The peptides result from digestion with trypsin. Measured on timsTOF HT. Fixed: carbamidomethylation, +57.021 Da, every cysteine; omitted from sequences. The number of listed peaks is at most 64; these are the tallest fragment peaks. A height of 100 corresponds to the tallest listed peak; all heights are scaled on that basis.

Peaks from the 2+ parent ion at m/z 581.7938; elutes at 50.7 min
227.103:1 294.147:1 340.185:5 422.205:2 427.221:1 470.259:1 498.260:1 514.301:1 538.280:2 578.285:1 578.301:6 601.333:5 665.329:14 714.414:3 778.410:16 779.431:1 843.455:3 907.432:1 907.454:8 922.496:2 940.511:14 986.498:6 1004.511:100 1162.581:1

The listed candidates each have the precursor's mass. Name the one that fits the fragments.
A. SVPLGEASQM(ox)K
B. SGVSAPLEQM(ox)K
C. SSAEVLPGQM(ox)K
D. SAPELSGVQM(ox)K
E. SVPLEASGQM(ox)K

D: SAPELSGVQM(ox)K. The b and y ion matches total 3 for A, 3 for B, 3 for C, 9 for D and 3 for E.

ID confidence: 99%
Fragment ions: int PE = 227.103 | y2 = 294.147 | int PEL = 340.185 | y3 = 422.205 | int PELS = 427.221 | a5 = 470.259 | b5 = 498.260 | y5-CH4SO = 514.301 | y10^2+ = 538.280 | y5 = 578.301 | y6-CH4SO = 601.333 | y6 = 665.329 | y7-CH4SO = 714.414 | y7 = 778.410 | y8-CH4SO = 843.455 | y8 = 907.454 | y9-CH4SO = 940.511 | y9-H2O = 986.498 | y9 = 1004.511 | precursor = 1162.581